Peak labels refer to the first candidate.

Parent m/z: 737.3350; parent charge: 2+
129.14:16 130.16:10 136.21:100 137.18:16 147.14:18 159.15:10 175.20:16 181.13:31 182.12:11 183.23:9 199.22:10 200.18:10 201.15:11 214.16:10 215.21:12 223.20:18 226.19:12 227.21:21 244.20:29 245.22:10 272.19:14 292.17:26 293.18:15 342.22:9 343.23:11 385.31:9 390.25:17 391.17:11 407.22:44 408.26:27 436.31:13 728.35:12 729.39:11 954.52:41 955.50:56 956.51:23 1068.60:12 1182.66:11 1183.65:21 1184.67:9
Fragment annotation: {"175.20": "y1 +R", "436.31": "y3 +NF", "954.52": "y7", "1182.66": "y9 +DL", "292.17": "b2 +YQ", "407.22": "b3 +D", "390.25": "b3-17"}
Plausible peptides: {"YQDLPEYENFR": "very strong"}
Mods: none | Elemental formula: C67H92N16O22 | Precursor mass error: -1.2 ppm | Matched intensity: 22% | Bond coverage: 5 of 10 | Protein: Protein transport protein SEC23 (408983, A0A7M7R4Z8) | Residues: 675-685 | Taxon: Apis mellifera | Observed mass: 1472.655 Da | Residues the ladder does not order: Y1-Q2, P5-E8, N9-F10

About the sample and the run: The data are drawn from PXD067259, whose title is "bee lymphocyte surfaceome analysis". Organism: Apis mellifera. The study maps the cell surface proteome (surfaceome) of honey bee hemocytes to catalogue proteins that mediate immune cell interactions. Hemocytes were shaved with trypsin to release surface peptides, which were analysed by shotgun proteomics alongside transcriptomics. Protease: trypsin. Recorded with HCD fragmentation (instrument: Orbitrap Exploris 240). Fragment m/z values are accurate only to about 0.5.